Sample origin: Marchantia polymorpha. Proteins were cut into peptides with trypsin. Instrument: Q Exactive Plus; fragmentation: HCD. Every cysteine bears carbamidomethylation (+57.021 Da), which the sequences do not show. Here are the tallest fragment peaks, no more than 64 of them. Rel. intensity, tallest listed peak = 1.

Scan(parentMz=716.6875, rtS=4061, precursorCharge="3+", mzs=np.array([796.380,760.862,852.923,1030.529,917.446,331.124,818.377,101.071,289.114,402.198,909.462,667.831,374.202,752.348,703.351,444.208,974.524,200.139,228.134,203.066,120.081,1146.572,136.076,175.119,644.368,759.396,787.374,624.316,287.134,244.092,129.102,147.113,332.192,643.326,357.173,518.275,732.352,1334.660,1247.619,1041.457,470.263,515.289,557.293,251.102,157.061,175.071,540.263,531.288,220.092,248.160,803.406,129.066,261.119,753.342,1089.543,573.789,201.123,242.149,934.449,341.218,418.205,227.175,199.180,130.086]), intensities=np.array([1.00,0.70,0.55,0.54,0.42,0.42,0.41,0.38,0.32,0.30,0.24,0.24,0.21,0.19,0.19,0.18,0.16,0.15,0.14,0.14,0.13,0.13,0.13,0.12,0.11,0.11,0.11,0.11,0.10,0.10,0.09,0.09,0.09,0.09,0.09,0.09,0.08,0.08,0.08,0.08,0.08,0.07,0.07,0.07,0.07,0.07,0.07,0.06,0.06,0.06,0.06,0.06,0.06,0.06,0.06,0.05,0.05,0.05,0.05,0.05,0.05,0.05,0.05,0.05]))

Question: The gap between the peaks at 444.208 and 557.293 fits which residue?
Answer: The spacing of 113.085 matches leucine or isoleucine (L/I), whose residue mass is 113.084.

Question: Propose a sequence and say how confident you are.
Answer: SDQLLAGESTGDSKDLLNER [99%]

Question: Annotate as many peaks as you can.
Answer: imm Q (101.071), internal-AG (129.066), a2 (175.071), y1 (175.119), internal-LL-CO (199.180), internal-LN-CO (200.139), b2 (203.066), internal-LL (227.175), internal-LN (228.134), internal-QL (242.149), internal-DQ (244.092), y2-NH3 (287.134), b3 (331.124), internal-LLN (341.218), internal-DQL (357.173), y3 (418.205), b4 (444.208), internal-DQLL (470.263), y4 (531.288), b5-NH3 (540.263), b5 (557.293), y10(2+) (573.789), y11(2+) (624.316), y5 (644.368), y12(2+) (667.831), y13(2+) (732.352), y14-NH3(2+) (752.348), y6 (759.396), y14(2+) (760.862), y15-H2O(2+) (787.374), y15(2+) (796.380), y16(2+) (852.923), y17(2+) (909.462), y8 (974.524), y9 (1089.543), y10 (1146.572), y11 (1247.619), y12 (1334.660)

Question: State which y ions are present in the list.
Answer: y1, y3, y4, y5, y6, y8, y9, y10, y11, y12, y13, y14, y15, y16 and y17.

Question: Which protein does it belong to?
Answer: Zinc finger CCCH domain-containing protein 19 (Mp_4g08690, A0AAF6B7U4), residues 457 to 476; number of other genes with the same peptide: 1.

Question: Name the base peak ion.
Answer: The peak at m/z 796.380 is the ion y15(2+), which here means the last 15 residues (AGESTGDSKDLLNER), charge 2+.